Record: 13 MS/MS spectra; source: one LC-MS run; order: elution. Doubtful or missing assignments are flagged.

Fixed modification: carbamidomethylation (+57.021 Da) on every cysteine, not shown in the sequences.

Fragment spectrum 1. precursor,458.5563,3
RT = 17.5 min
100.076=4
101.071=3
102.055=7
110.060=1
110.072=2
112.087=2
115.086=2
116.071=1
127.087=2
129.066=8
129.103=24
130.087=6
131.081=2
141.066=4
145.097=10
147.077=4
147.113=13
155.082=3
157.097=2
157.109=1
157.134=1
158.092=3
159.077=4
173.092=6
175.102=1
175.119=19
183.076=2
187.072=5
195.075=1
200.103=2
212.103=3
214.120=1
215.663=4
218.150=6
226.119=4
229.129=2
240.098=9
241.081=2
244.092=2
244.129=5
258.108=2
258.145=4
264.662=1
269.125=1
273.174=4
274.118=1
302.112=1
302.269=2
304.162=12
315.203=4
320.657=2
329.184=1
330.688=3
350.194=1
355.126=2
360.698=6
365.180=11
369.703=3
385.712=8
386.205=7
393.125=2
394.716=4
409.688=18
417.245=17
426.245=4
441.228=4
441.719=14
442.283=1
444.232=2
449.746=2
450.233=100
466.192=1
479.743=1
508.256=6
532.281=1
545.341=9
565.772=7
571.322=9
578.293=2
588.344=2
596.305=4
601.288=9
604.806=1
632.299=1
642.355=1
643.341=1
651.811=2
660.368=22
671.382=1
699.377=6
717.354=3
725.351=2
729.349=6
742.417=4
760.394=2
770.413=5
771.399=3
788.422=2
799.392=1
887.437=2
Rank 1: ATADGAGEKEEPAK
Assignment confidence: 0.99
Alternative assignments: none in contention
Source protein: NAD(P)-binding domain-containing protein (Esi_0120_0054, D7FIH3)
Annotation:
y1-H2O	129.10
y1	147.11
a2	145.10
y12²⁺	601.29
y11²⁺	565.77
imm(E)	102.06
y1-NH3	130.09
y10²⁺	508.26
y2	218.15
b2	173.09
b3	244.13
b3-H2O	226.12
y3	315.20
b2-H2O	155.08
y13²⁺	651.81
y9²⁺	479.74

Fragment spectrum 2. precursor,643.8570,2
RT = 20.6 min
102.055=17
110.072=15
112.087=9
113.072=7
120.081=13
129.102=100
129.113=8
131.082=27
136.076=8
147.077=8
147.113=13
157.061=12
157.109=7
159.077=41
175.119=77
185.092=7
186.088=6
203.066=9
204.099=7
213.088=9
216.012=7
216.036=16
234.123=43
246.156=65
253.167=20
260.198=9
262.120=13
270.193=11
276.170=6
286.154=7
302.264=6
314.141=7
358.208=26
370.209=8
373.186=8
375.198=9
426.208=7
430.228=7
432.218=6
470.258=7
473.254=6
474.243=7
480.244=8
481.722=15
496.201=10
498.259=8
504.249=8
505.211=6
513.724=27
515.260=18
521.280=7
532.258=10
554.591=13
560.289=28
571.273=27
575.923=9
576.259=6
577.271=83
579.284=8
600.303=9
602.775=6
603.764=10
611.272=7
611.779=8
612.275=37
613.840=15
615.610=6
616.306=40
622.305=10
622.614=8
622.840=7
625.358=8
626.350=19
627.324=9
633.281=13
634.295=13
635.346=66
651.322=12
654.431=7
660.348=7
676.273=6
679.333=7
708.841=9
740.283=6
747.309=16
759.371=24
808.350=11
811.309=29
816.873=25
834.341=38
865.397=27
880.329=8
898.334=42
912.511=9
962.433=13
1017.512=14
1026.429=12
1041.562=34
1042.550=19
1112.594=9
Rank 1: IRK[Methyl]IEEEEAR
Assignment confidence: 0.60
Alternative assignments: IRKIE[Methyl]EEEAR (0.25)
These differ only in where the modification sits.
Source protein: Eukaryotic translation initiation factor 5B (EIF5B, D8LKY1)
Annotation, assuming the first:
y1	175.12
precursor-NH3²⁺	635.35
y2	246.16
b8	1041.56
b2-NH3	253.17
imm(E)	102.06
y8	1017.51
y5	633.28
b2	270.19
b7	912.51
imm(R-NH3)	112.09
y3	375.20
b9	1112.59
y4	504.25
imm(R)	129.11
b5	654.43
y1-H2O	157.11
b8²⁺	521.28

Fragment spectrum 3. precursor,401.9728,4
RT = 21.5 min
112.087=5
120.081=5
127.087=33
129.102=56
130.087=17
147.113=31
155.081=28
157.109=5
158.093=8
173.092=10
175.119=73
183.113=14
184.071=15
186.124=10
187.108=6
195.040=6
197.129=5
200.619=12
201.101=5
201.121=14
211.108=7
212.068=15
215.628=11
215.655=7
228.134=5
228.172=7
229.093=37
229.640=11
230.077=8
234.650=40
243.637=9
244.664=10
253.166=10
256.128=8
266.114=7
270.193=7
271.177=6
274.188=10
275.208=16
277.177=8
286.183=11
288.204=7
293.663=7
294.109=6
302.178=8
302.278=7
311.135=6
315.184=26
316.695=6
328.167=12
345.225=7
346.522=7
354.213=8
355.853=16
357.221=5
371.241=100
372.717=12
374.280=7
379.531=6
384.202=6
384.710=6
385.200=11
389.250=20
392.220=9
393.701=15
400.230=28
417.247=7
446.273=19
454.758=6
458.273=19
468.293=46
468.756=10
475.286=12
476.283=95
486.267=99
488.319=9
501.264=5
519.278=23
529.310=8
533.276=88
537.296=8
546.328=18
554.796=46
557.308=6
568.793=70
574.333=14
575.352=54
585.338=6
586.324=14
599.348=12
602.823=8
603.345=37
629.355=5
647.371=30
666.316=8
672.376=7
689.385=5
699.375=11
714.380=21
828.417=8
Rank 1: RKDPDRPAEAPPVR with an M+1 precursor
Assignment confidence: 0.99
Alternative assignments: none in contention
Source protein: ATP-dependent Clp protease proteolytic subunit (clpP, D8LGQ4)
Annotation:
y3	371.24
b9²⁺	533.28
y1	175.12
b10²⁺	568.79
y4	468.29
y4²⁺	234.65
b3	400.23
b9³⁺	355.85
b3²⁺	200.62
y2	274.19
y3²⁺	186.12
b8²⁺	468.76
internal PDRPAE	666.32
y11²⁺	602.82
y3-NH3	354.21
y1-NH3	158.09
b6²⁺	384.71
b10³⁺	379.53
imm(R-NH3)	112.09
y1-H2O	157.11

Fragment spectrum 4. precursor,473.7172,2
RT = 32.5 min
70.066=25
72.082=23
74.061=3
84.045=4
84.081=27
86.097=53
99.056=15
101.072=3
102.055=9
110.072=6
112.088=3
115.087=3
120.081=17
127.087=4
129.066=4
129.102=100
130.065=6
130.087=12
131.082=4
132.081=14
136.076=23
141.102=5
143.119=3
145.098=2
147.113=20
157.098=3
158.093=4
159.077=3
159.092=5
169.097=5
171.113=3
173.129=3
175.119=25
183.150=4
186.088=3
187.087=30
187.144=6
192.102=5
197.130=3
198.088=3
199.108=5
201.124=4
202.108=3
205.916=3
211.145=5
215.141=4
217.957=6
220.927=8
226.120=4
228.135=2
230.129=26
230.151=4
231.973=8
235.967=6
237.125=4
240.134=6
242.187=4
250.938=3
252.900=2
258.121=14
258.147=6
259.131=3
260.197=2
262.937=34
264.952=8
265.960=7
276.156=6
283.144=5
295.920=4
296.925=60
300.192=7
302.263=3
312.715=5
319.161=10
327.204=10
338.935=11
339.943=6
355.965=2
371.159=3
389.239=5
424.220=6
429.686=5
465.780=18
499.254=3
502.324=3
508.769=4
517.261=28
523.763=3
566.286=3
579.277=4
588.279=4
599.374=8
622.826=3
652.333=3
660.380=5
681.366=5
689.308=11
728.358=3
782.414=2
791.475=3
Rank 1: not identified

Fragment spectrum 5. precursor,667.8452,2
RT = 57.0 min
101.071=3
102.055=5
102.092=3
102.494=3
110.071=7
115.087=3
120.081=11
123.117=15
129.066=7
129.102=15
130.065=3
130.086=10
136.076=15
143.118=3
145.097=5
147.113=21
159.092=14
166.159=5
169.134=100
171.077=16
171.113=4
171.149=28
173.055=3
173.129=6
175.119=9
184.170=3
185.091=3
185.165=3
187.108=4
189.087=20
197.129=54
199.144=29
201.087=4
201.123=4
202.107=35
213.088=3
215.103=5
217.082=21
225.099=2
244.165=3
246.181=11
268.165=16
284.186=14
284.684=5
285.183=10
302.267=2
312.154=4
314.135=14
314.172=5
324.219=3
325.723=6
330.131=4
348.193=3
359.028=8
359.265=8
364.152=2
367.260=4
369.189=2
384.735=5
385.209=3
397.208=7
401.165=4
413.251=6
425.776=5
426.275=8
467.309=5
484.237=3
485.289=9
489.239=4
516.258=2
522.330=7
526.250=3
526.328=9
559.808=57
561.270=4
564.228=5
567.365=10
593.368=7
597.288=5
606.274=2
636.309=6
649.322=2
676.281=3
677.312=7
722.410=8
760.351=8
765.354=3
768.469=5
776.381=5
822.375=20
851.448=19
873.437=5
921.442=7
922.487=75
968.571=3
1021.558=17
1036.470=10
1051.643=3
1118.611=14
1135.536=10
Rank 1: VVVDVGEFGQER with an M+1 precursor
Assignment confidence: 0.90
Alternative assignments: none in contention
Source protein: PhoD-like phosphatase metallophosphatase domain-containing protein (Esi_0009_0212, D8LTV9)
Annotation:
b2	199.14
a2	171.15
y7	822.38
imm(F)	120.08
y9	1036.47
y10	1135.54
y1	175.12
y8	921.44
y5	636.31
imm(E)	102.06
y4	489.24
y6	765.35
imm(Q)	101.07

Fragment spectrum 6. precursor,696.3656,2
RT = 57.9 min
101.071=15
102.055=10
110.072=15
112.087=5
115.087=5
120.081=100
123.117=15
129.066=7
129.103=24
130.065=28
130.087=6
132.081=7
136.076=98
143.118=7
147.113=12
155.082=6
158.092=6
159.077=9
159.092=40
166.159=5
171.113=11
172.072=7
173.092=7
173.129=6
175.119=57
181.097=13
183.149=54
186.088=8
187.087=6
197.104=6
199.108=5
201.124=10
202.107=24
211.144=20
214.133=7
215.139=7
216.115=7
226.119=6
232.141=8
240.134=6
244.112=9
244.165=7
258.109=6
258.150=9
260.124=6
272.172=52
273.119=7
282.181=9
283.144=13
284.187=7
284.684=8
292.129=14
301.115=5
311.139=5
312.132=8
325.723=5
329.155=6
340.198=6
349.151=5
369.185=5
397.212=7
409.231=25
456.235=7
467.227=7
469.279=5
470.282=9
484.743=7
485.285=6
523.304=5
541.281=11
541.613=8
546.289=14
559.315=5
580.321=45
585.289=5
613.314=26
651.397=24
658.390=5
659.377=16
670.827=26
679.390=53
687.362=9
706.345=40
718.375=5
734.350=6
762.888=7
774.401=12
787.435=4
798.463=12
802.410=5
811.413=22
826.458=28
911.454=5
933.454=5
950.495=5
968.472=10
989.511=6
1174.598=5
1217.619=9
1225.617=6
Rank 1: GRDLYEVLGVDR
Assignment confidence: 0.80
Alternative assignments: none in contention
Annotation:
imm(Y)	136.08
y1	175.12
imm(E)	102.06
precursor-H2O²⁺	687.36
b11	1217.62
b3-NH3	312.13
y2-NH3	273.12
b2	214.13
y1-NH3	158.09
b3	329.16
b2-NH3	197.10
b6	734.35
imm(R-NH3)	112.09
y6	658.39
y8	950.50
y5	559.32
y7	787.44

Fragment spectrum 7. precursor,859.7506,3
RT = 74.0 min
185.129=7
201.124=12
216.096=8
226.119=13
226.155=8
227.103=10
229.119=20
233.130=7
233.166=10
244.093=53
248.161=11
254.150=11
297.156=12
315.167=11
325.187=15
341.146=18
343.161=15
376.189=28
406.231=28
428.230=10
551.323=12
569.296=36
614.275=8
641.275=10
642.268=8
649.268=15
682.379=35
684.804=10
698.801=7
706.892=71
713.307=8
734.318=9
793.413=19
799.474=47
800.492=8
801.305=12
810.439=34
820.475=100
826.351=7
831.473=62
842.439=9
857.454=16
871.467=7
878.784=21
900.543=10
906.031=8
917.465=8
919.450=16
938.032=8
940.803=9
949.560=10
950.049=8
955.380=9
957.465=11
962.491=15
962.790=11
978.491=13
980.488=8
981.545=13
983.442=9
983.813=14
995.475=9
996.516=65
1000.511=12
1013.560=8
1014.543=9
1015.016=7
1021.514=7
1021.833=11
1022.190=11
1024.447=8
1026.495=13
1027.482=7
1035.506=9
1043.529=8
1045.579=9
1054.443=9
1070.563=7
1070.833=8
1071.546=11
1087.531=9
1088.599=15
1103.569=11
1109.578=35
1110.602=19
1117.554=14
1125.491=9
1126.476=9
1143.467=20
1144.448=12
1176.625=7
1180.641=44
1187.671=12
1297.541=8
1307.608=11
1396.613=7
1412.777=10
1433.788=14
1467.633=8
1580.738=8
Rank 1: GDAVFQNHNCPGVALWQLYGTTK with an M+1 precursor
Assignment confidence: 0.99
Alternative assignments: none in contention
Source protein: Uncharacterized protein (Esi_0124_0071, D7FIV8)
Annotation:
y8	996.52
b3	244.09
y10	1180.64
y5	569.30
y6	682.38
y7	810.44
y4	406.23
b10	1143.47
y7-NH3	793.41
b12²⁺	649.27
b4	343.16
internal PGVA	325.19
y19²⁺	1117.55
y13	1433.79
y2	248.16
internal PGV	254.15
a4	315.17
internal LWQ	428.23
y18-NH3²⁺	1035.51
b9	983.44
b14²⁺	734.32
b18-H2O²⁺	995.48
a3	216.10
b12	1297.54
b14	1467.63
b15	1580.74
b13	1396.61
b13²⁺	698.80

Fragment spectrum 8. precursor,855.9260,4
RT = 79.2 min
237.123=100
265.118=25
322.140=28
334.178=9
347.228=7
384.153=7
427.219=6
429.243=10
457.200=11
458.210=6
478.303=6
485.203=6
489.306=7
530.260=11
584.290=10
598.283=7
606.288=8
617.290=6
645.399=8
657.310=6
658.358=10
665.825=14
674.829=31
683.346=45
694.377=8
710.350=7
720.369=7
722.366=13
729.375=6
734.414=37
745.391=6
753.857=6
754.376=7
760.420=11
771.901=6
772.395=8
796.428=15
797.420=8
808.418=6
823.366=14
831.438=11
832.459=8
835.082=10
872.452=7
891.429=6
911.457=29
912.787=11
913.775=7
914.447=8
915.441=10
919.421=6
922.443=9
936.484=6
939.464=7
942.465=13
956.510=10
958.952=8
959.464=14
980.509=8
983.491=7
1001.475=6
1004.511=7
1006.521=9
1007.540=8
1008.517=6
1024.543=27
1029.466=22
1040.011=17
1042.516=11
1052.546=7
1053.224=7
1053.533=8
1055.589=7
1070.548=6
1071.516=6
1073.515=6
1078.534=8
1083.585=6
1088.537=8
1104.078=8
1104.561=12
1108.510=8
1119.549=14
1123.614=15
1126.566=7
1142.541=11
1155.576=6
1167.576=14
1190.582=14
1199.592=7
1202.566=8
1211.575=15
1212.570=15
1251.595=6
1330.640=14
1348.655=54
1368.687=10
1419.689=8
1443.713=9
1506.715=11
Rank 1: TYGYLSPELW[Trp->Kynurenin]KPTVFQSAPYQEHTDFLAK
Assignment confidence: 0.80
Alternative assignments: none in contention
Annotation:
a2	237.12
y11	1348.66
y11²⁺	674.83
b3	322.14
b2	265.12
y18²⁺	1040.01
y11-H2O²⁺	665.83
y20-NH3²⁺	1190.58
y11-H2O	1330.64
y8-H2O	942.47
y7	831.44
internal PELW[Trp->Kynurenin]	530.26
y13	1506.72
y23³⁺	912.79
y23²⁺	1368.69
internal PELW[Trp->Kynurenin]K	658.36
internal GYL	334.18
y12	1419.69
y9	1088.54
y6	694.38
internal YGY	384.15
b5	598.28
y12²⁺	710.35
b12²⁺	720.37
y4	478.30
y9-NH3	1071.52
y15²⁺	891.43
y10-H2O²⁺	617.29
b4	485.20
y13²⁺	753.86
y10	1251.60
internal LSPE	427.22

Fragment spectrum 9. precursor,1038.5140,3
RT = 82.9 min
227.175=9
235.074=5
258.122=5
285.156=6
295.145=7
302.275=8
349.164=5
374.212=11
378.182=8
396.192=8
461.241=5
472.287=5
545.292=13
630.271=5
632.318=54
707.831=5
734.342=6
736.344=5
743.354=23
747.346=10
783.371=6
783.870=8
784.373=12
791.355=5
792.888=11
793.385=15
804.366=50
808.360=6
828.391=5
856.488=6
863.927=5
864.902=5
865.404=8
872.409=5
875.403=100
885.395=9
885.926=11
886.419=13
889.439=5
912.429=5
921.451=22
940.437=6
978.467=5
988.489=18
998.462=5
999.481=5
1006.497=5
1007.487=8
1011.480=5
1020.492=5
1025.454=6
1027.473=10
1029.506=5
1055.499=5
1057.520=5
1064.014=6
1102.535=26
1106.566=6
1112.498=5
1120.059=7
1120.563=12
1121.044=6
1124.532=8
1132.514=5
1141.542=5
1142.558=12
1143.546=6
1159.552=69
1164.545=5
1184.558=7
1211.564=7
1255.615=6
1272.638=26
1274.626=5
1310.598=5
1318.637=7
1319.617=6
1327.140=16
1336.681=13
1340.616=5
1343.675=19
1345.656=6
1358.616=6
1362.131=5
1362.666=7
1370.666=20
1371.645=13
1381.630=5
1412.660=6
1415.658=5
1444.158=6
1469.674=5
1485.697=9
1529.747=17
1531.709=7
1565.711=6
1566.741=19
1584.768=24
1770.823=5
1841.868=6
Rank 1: LLM[Oxidation]SPNDDVREQAVWALGNIAGDSPVCR[Methyl]
Assignment confidence: 0.90
Alternative assignments: none in contention
Source protein: Importin subunit alpha (Esi_0254_0021, D8LJF5)
Annotation:
y8	875.40
y11	1159.55
y5	632.32
y7	804.37
y10	1102.54
y12	1272.64
b14	1584.77
b13²⁺	743.35
b16²⁺	921.45
y25²⁺	1370.67
y13	1343.68
b14-H2O	1566.74
y9	988.49
y14	1529.75
y24²⁺	1327.14
b14²⁺ M+1	793.39
y4	545.29
b14-NH3²⁺	784.37
b20²⁺ M+1	1120.56
b14²⁺	792.89
b3	374.21
b15²⁺	885.93
y6	747.35
b2	227.18
b13	1485.70
b20²⁺	1120.06
y24-NH3²⁺	1318.64
b16	1841.87
y20²⁺	1106.57
y12-NH3	1255.62
b13-H2O²⁺	734.34
internal LGN	285.16
y25-NH3²⁺	1362.13
internal WA	258.12
internal M[Oxidation]S	235.07
b18²⁺	1006.50
y2	349.16
b4	461.24
b12²⁺	707.83
y11-H2O	1141.54

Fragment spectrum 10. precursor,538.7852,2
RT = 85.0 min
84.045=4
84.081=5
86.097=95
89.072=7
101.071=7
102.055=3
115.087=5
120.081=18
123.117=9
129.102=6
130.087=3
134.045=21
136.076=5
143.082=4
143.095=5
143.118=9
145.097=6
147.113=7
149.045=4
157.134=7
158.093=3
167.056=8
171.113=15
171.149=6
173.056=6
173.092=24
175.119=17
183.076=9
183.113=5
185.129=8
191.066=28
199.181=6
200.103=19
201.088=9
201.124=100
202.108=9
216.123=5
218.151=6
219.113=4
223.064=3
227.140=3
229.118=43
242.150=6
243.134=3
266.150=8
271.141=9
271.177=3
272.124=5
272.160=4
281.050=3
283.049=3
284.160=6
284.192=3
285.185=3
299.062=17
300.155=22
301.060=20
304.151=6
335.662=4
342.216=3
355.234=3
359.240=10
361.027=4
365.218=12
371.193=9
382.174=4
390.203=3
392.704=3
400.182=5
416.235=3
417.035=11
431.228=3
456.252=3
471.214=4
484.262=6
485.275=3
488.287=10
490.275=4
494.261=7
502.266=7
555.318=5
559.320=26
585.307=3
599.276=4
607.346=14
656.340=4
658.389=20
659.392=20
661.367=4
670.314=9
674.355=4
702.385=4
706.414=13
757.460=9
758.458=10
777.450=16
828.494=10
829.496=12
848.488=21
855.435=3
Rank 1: TAVPSVFAIGD
Assignment confidence: 0.90
Alternative assignments: none in contention
Source protein: Dihydrolipoyl dehydrogenase (GCSL, D8LBF4)
Annotation:
imm(L/I)	86.10
y2	191.07
b2	173.09
y1	134.05
imm(F)	120.08
internal VPS-H2O	266.15
internal PSVFA	502.27
y3	304.15
internal VPS	284.16
y2-H2O	173.06
a2	145.10
internal AIG	242.15
b6	555.32
b7	702.39
b3	272.16
internal PSVF	431.23

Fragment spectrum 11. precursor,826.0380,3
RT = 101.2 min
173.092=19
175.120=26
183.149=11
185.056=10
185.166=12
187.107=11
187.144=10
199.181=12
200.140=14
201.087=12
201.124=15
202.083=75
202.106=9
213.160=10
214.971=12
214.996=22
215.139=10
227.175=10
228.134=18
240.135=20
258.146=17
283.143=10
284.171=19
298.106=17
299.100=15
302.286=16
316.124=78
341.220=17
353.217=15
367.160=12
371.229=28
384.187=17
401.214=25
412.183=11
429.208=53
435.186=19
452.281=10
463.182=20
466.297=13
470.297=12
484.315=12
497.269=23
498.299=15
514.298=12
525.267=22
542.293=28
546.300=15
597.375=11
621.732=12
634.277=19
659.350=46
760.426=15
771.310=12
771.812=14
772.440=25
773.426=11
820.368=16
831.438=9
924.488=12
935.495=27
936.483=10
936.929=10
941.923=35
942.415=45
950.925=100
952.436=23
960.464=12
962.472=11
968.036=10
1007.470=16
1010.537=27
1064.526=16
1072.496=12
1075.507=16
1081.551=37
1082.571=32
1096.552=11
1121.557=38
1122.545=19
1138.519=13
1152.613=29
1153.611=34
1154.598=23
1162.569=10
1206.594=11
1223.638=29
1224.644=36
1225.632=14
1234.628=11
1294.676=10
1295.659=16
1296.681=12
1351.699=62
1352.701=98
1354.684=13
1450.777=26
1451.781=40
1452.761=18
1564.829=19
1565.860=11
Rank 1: EADFIPSEEWLGEYLGEQGLR with a calcium ion in place of two protons (+37.947 Da); the site is not settled
Assignment confidence: 0.90
Alternative assignments: none in contention
Source protein: RxLR effector protein (Esi_0022_0100, D8LIG5)
Annotation:
y16²⁺	950.93
y6	659.35
y16-NH3²⁺	942.42
y10	1121.56
y16-H2O²⁺	941.92
y8	935.50
y1	175.12
y7	772.44
b4	463.18
a4	435.19
a2	173.09
b3-H2O	298.11
y17²⁺	1007.47
precursor-NH3³⁺	820.37
y9	1064.53
y19²⁺	1138.52
b2	201.09
y18-NH3²⁺	1072.50
y11	1234.63

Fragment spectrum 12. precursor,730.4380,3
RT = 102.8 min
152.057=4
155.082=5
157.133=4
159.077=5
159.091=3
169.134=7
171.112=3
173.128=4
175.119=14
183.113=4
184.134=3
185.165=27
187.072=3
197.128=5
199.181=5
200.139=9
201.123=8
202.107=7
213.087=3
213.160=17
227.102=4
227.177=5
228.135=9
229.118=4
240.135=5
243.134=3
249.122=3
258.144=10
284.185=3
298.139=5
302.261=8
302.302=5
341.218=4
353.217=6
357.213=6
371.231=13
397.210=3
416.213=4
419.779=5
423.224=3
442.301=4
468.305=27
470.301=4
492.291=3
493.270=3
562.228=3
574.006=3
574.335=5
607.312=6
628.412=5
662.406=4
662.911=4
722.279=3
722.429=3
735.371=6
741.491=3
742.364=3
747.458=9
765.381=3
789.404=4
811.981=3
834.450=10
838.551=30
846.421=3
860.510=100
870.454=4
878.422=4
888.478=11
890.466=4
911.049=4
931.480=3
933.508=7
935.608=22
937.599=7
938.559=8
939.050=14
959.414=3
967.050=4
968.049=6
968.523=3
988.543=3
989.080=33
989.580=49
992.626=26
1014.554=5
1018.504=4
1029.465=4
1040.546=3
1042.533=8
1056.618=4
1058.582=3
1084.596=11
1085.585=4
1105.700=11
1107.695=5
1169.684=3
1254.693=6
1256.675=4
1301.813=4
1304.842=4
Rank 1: IVTGVPEAVPVIGPPIVQLLR, carrying a sodium ion in place of a proton (+21.982 Da) at an undetermined site
Assignment confidence: 0.90
Alternative assignments: none in contention
Source protein: Cytochrome b6 (petB, D1J798)
Annotation:
y16²⁺	860.51
y19²⁺ M+1	989.58
y19²⁺	989.08
y7	838.55
a2	185.17
y8²⁺	468.31
y9	992.63
y8	935.61
b2	213.16
y1	175.12
b4	371.23
b9	888.48
b11	1084.60
y10	1105.70
internal VTG	258.14
internal VQ-CO	200.14
internal VQ	228.14
internal VT	201.12
y18²⁺	938.56
internal VP-CO	169.13
b13	1254.69
b4-H2O	353.22
internal VTGV	357.21
internal LL-CO	199.18
internal GP	155.08
internal VTG-H2O	240.14
y7²⁺	419.78
internal TG	159.08
internal LL	227.18
internal VP	197.13
y5	628.41
internal VT-H2O	183.11
internal VT-CO	173.13
internal IVQ	341.22
y12	1301.81
a5	442.30
b9-H2O	870.45
b5	470.30
b8	789.40
internal AV	171.11
y15²⁺	811.98
y6	741.49

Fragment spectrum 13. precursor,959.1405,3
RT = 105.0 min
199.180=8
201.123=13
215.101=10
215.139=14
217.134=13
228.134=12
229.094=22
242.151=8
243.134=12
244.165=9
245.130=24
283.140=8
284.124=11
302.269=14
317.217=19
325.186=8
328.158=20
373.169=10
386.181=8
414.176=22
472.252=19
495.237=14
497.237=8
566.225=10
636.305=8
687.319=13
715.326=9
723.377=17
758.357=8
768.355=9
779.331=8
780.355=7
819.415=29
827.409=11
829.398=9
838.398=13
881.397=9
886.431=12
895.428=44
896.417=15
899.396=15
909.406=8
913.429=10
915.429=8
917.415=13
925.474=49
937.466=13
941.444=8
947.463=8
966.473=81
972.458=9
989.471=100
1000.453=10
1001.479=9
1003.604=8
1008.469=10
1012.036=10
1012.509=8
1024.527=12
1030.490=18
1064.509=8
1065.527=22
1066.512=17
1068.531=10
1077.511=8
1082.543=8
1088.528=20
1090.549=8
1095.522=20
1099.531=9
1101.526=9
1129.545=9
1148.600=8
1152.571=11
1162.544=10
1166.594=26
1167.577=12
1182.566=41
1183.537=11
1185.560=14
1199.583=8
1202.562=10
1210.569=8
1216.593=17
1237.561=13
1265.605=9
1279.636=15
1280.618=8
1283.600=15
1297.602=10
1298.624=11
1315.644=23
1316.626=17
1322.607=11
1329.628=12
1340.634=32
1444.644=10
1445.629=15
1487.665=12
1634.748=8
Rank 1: ELSDLETEIVDAPFVQVPLNVM[Oxidation]EDR with an M+1 precursor
Assignment confidence: 0.90
Alternative assignments: none in contention
Source protein: Mg-protoporphyrin IX chelatase (CHLD, D7G476)
Annotation:
y8	989.47
y8-CH4SO	925.47
b12	1315.64
y9	1088.53
internal PFVQ	472.25
b9	1030.49
y10	1216.59
y23²⁺	1316.63
b8-H2O	899.40
a2	215.14
y8²⁺	495.24
b6	687.32
precursor-CH4SO³⁺	937.47
b8	917.42
b2	243.13
internal DAP	284.12
y11-NH3	1298.62
y4	566.23
b12-H2O	1297.60
b10	1129.55
y8-NH3	972.46
y6	779.33
internal QVP	325.19
y10-NH3	1199.58

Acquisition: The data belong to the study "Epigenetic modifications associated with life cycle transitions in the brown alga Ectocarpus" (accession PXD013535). Sample organism: Ectocarpus siliculosus. The sample: strain: Ec32; material: histones from isolated nuclei; extract: acid-extracted histones, SDS-PAGE gel band, protease digest. Digestion was done with trypsin. Note that the data were acquired on Q Exactive HF-X with HCD fragmentation.